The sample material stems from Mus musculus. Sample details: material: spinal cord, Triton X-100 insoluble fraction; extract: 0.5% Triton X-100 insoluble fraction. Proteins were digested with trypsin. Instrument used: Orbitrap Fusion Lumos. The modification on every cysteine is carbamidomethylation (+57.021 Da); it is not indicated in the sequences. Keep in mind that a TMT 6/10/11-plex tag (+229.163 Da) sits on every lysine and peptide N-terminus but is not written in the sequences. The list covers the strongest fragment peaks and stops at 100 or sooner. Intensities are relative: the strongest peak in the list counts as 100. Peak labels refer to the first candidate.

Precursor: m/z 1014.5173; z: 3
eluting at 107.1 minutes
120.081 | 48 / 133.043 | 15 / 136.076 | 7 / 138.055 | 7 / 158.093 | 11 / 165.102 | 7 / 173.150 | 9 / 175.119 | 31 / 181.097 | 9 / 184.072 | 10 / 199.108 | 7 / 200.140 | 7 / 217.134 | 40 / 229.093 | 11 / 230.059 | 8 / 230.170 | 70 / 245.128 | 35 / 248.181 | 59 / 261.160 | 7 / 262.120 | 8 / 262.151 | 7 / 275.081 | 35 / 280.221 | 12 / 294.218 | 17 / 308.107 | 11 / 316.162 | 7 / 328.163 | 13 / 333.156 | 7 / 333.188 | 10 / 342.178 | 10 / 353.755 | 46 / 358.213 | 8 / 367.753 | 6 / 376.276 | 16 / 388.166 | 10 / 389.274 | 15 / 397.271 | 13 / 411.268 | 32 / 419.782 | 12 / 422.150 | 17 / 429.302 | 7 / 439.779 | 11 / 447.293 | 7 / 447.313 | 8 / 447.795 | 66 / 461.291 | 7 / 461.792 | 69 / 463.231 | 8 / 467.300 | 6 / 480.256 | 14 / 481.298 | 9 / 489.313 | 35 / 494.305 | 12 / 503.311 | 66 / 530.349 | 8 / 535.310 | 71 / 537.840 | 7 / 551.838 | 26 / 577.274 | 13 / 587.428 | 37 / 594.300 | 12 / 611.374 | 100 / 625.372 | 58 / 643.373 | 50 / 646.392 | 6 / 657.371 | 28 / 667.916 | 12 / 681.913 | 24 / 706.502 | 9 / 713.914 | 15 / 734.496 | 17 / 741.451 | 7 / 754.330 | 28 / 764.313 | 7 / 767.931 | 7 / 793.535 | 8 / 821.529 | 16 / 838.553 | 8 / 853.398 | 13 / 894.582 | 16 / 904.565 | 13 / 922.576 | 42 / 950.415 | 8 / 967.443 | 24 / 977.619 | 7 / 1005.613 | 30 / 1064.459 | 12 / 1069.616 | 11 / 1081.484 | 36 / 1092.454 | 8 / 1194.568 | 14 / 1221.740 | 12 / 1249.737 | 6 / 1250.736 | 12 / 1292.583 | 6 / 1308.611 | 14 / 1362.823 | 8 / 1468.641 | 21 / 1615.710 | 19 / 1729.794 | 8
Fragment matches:
175.119	y1
262.151	y2
333.188	y3
480.256	y4
594.300	y5
754.330	y6
853.398	y7
967.443	y8
1081.484	y9
1194.568	y10
1308.611	y11
1468.641	y12
1615.710	y13
587.428	b1
294.218	b1^2
734.496	b2
367.753	b2^2
821.529	b3
411.268	b3^2
922.576	b4
461.792	b4^2
1069.616	b5
535.310	b5^2
657.371	b7^2
713.914	b8^2
158.093	y1-NH3
316.162	y3-NH3
463.231	y4-NH3
577.274	y5-NH3
950.415	y8-NH3
1064.459	y9-NH3
904.565	b4-H2O
1005.613	b5-CH4SO
1249.737	b7-CH4SO
1362.823	b8-CH4SO
706.502	a2
793.535	a3
894.582	a4
328.163	int NNV
333.156	int NFA
342.178	int NIN
358.213	int PFL
388.166	int CNI
422.150	int FCN
120.081	Imm-F
133.043	Imm-C(cam)
230.170	cleaved tag
Putative IDs:
1) KFSTM[Oxidation]PFLFCNINNVCNFASR [99%]
Share of listed intensity explained: 49%
Source protein: Collagen alpha-1(IV) chain (Col4a1, P02463)
Residues: 1496-1516
Organism: Mus musculus
Neutral mass: 3040.530 Da
Residues whose order the peaks leave open: P6-F7